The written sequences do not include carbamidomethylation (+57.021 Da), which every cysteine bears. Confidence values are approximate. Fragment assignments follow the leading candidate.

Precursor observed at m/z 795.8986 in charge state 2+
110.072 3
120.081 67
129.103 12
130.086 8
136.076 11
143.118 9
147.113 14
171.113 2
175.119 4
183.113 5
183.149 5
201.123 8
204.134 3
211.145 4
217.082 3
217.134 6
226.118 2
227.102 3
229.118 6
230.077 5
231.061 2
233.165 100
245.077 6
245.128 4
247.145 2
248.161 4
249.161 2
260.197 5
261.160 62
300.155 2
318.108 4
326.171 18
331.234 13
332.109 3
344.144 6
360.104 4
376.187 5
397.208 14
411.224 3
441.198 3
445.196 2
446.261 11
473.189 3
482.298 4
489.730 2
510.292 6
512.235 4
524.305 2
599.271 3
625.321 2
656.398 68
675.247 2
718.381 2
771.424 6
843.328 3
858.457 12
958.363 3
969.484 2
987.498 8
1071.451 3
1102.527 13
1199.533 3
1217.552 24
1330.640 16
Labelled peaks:
120.081,imm F
129.103,y1-H2O
130.086,y1-NH3
147.113,y1
183.149,internal PL-CO
201.123,internal LD-CO
211.145,internal PL
217.082,internal ES
229.118,internal LD
231.061,internal DD
233.165,a2
245.077,internal DE
260.197,y2
261.160,b2
300.155,internal LDA
326.171,internal DPL
331.234,y3
332.109,internal DES
344.144,internal LDD
360.104,internal DDE
376.187,internal FLD
397.208,internal PLDA
441.198,internal DPLD
446.261,y4
473.189,internal LDDE
510.292,internal PLDAL
656.398,y6
771.424,y7
858.457,y8
969.484,y9-H2O
987.498,y9
1102.527,y10
1199.533,y11-H2O
1217.552,y11
1330.640,y12
Sequence: LFLDDESDPLDALK, 99%
Mass error: +0.1 ppm; Share of listed intensity explained: 84%; Cleavage: one end was not made by the enzyme

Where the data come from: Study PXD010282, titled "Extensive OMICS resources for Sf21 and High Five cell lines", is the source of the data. Species in the dataset: Spodoptera frugiperda and Trichoplusia ni. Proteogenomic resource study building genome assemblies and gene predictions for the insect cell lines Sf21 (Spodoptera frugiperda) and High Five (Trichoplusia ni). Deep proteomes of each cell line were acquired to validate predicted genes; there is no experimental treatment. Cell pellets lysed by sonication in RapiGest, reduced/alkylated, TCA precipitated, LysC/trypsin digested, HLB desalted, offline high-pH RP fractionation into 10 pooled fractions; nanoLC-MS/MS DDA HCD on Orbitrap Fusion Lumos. The sample: strain: Sf21; material: cells; extract: tryptic peptides, high pH reversed-phase prefractionated; method: MaxQuant Andromeda peak list, HCD FTMS. Digestion protease: trypsin. Processing: isotope clusters collapsed and converted to charge 1; other peaks left as measured.